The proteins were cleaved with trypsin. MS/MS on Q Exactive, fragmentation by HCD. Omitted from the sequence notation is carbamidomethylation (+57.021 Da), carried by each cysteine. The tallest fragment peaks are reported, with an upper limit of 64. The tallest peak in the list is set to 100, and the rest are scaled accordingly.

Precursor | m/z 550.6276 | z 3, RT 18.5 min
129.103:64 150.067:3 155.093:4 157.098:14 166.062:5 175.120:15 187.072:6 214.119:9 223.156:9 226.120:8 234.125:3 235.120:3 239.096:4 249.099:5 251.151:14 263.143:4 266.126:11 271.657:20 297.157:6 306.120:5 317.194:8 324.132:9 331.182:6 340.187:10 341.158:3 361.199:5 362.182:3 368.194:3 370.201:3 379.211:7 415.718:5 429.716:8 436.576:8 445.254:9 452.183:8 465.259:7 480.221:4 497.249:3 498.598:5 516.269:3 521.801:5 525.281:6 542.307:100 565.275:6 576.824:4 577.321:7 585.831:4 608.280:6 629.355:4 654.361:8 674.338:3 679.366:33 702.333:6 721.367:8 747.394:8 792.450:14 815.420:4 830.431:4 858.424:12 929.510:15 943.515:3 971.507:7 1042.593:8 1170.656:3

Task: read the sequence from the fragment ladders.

The precursor is at m/z 550.6276, its charge is 3+, and its neutral mass is 1648.861 Da.

y series from the C-terminal end, starting value H2O + H+ (19.018):
y1 175.120: +156.102 = R
y3 317.194: +142.074 = maybe A + A
y4 445.254: +128.060 = Q
y5 542.307: +97.053 = P
y6 679.366: +137.059 = H
y7 792.450: +113.084 = L/I
y8 929.510: +137.060 = H
y9 1042.593: +113.083 = L/I
y10 1170.656: +128.063 = Q
Last y ion to MH+: 479.21 = a stretch of undetermined residues

Reading the b ions from the N-terminus, with a proton (1.007) as the start:
b? 157.098: +156.091 = possibly R, or G + V (order not shown)
b? 214.119: +57.021 = G
b? 480.221: +266.102 = possibly E + H (order not shown)
b? 608.280: +128.059 = Q
b? 721.367: +113.087 = L/I
b? 858.424: +137.057 = H
b? 971.507: +113.083 = L/I

These steps get as far as [156.091]G[266.102]QLHLHPQ[142.074]R, leaving the gaps open. I and L are not distinguished.

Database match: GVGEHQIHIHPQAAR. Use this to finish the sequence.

- GV: calculated 156.090, observed 156.091
- EH: calculated 266.102, observed 266.102
- AA: calculated 142.074, observed 142.074
Calculated mass 1648.855 Da; observed 1648.861 Da.

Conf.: 99%
Ions assigned:
175.120 y1+
317.194 y3+
445.254 y4+
542.307 y5+
271.657 y5++
679.366 y6+
340.187 y6++
792.450 y7+
929.510 y8+
465.259 y8++
1042.593 y9+
521.801 y9++
1170.656 y10+
585.831 y10++
654.361 y11++
747.394 y13++
498.598 y13+++
157.098 b2+
214.119 b3+
480.221 b5+
608.280 b6+
721.367 b7+
858.424 b8+
429.716 b8++
971.507 b9+
525.281 y5-NH3+
263.143 y5-NH3++
577.321 y10-NH3++
129.103 a2+
830.431 a8+
943.515 a9+
187.072 int GE
223.156 int IH-CO
226.120 int PQ
235.120 int HP
251.151 int IH
266.126 int HQ
297.157 int PQA
306.120 int GEH-H2O
324.132 int GEH
368.194 int PQAA
379.211 int HQI
516.269 int HQIH